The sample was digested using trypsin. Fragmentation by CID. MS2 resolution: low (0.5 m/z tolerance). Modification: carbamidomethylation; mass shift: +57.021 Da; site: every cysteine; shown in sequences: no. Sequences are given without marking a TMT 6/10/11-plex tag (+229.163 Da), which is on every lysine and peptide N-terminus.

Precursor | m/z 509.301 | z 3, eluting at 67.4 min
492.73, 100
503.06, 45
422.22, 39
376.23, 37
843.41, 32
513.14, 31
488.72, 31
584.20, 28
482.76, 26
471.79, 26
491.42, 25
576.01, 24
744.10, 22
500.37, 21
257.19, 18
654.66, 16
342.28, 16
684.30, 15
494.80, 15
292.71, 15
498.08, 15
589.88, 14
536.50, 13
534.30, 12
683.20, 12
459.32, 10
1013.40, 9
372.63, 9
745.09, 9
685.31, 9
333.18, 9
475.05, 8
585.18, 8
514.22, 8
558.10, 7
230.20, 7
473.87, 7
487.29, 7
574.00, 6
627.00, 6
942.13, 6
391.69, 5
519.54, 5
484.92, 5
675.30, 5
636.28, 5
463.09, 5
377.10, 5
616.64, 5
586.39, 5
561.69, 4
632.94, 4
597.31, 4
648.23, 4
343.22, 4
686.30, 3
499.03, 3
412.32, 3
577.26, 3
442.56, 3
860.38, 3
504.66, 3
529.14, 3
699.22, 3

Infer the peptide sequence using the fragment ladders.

The precursor ion at m/z 509.301 carries charge 3+, so its neutral mass is 1524.881 Da.

Reading from the C-terminal end, the y series starts at water plus a proton (19.018):
y1 376.23: +357.21 = K(+229.16)
y2 513.14: +136.91 = H
y3 584.20: +71.06 = A
y4 683.20: +99.00 = V
Delta (MH+ - last y): 842.69 = an open gap

b fragments, read from the N-terminus, starting with one proton (1.007):
b ion 459.32: +458.31 = possibly D + N, or Q + T, after taking off the terminal +229.16 (order not shown)
b ion 558.10: +98.78 = V
b ion 744.10: +186.00 = W
b ion 843.41: +99.31 = V
b ion 1013.40: +169.99 = possibly A + V, or G + L/I (order not shown)
From the end of the b ladder to the whole peptide (MH+, less water): 494.48 = possibly H + K(+229.16) (order not shown)

Sequence with mass gaps: [458.31 Da]VWVVAHK.

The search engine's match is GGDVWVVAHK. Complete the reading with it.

(tmt)-GGD accounts for the 458.31 gap (calc. 458.233).
The peptide's calculated mass is 1524.882 Da.

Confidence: very high
Fragment assignments:
- p-H2O+++, 503.06
- b6++, 422.22
- y1, 376.23
- b6, 843.41
- y2, 513.14
- y3, 584.20
- b7++, 471.79
- b9++, 576.01
- b5, 744.10
- y2++, 257.19
- y4++, 342.28
- y3++, 292.71
- b8-H2O++, 498.08
- y7++, 534.30
- y4, 683.20
- b3, 459.32
- b8, 1013.40
- b5++, 372.63
- b5 isotope, 745.09
- y3 isotope, 585.18
- y2 isotope, 514.22
- b4, 558.10
- y5++, 391.69
- y6++, 484.92
- y1 isotope, 377.10